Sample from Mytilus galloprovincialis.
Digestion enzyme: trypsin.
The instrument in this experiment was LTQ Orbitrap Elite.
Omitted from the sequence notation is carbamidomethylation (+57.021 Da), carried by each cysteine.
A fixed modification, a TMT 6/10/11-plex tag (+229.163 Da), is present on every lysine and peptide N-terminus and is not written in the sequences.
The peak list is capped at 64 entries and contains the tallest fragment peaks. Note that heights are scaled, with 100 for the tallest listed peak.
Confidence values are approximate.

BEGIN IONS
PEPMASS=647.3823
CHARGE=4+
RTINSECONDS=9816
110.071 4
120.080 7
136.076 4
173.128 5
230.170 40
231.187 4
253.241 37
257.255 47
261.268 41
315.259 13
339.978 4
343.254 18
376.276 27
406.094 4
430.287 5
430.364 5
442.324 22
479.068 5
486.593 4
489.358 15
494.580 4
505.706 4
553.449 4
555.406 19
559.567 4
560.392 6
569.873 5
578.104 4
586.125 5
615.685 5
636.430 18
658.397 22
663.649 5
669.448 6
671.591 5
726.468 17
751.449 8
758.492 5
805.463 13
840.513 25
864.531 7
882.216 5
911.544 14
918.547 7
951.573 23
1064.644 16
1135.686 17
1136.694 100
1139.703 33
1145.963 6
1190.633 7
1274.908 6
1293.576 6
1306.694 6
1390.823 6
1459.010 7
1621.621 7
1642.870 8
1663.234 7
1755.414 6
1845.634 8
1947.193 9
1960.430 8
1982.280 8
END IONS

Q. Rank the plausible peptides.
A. LVINGNAITVFGERDPTAIK
Confidence in the match: 0.99

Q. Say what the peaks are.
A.
y1 376.28
y2 489.36
y3 560.39
y5 758.49
b1 343.25
b2 442.32
b3 555.41
b4 669.45
b5 726.47
b6 840.51
b7 911.54
a1 315.26
imm F 120.08
whole tag 230.17

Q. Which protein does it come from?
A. Glyceraldehyde-3-phosphate dehydrogenase (MGAL_10B004219, A0A8B6DZ81), residues 65 to 84 (other genes whose proteins hold it: 1).